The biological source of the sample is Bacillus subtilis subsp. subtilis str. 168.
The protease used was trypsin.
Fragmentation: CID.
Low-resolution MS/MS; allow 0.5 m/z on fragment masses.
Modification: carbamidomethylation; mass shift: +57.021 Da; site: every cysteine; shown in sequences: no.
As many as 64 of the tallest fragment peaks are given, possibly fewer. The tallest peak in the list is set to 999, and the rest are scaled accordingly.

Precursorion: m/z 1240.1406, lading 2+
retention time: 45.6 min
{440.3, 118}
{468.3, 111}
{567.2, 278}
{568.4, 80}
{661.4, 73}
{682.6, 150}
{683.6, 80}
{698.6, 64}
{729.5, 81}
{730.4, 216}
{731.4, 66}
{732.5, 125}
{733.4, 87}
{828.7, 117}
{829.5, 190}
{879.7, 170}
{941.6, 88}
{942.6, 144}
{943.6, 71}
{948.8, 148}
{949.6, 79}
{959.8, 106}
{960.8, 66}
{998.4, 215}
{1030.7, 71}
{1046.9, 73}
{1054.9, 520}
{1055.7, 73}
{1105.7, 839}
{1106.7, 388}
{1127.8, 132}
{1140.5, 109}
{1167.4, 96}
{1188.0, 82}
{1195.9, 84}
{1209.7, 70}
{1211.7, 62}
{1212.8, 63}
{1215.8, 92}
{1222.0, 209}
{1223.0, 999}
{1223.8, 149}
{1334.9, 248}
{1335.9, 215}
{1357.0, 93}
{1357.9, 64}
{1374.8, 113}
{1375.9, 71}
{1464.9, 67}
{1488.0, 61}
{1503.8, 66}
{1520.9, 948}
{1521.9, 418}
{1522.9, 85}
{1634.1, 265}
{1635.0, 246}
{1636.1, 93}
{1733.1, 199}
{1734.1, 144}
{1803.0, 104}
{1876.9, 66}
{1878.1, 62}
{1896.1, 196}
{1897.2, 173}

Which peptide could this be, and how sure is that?
- QAGDLVYVIGETKPEFAGSELQK (99%)

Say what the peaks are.
1520.9 = y14+, 1105.7 = y10+, 1054.9 = y19++, 1521.9 = y14+ isotope, 1106.7 = y10+ isotope, 1634.1 = y15+, 1334.9 = y12+, 1635.0 = y15+ isotope, 730.4 = b7-NH3+, 1335.9 = y12+ isotope, 998.4 = y18++, 1733.1 = y16+, 1896.1 = y17+, 829.5 = b8-NH3+, 1897.2 = y17+ isotope, 879.7 = y8+, 948.8 = y17++, 1734.1 = y16+ isotope, 942.6 = b9-NH3+, 1127.8 = b11-H2O+, 732.5 = y7+, 1374.8 = b13+, 468.3 = b5-NH3+, 959.8 = b9+, 1167.4 = b22++ or y22-H2O++, 1215.8 = y11-H2O+, 941.6 = b9-H2O+, 729.5 = b7-H2O+, 1046.9 = b20++, 661.4 = y6+, 943.6 = b9-NH3+ isotope, 1375.9 = b13+ isotope, 731.4 = b7-NH3+ isotope, 960.8 = b9+ isotope, 1503.8 = y14-NH3+

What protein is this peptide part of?
Phosphoribosylformylglycinamidine synthase subunit PurL (purL, P12042), residues 575 to 597.

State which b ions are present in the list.
b9, b13 and b20.

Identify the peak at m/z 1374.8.
m/z 1374.8 is assigned as b13+, that is, the first 13 residues (QAGDLVYVIGETK), charge 1+.

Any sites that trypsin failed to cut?
None present.